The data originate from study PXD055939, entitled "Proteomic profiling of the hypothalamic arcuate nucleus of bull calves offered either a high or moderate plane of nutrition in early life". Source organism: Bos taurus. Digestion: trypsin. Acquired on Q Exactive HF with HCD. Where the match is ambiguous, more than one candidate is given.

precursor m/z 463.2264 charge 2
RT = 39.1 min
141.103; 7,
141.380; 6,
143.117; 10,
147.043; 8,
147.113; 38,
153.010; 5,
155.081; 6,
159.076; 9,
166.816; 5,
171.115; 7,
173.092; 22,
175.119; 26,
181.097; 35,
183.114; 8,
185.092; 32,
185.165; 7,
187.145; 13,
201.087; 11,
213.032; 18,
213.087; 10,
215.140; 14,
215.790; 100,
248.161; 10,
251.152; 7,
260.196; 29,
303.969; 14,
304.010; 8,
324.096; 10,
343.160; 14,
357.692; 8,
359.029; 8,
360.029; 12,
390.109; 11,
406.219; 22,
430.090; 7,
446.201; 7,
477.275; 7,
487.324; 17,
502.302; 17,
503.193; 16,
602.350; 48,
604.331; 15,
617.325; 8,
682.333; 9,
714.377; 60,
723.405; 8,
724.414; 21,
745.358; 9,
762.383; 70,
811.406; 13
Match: YC(+57.02)DNLLK, confident, 99%
Modifications: carbamidomethylation on C2; Chemical formula: C40H64N10O13S; Theoretical neutral mass: 924.4375 Da; Precursor error: +0.8 ppm; Cleavages seen: 5 of 6; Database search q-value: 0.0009; Protein match: Cullin-2 (CUL2, Q08DE9); Protein positions: 394-400; Taxon: Bos taurus; Precursor neutral mass: 924.438 Da
Assigned peaks:
147.113	y1
260.196	y2
487.324	y4
602.350	y5
762.383	y6
745.358	y6-NH3
343.160	int DNL
390.109	int C(+57.02)DN
503.193	int C(+57.02)DNL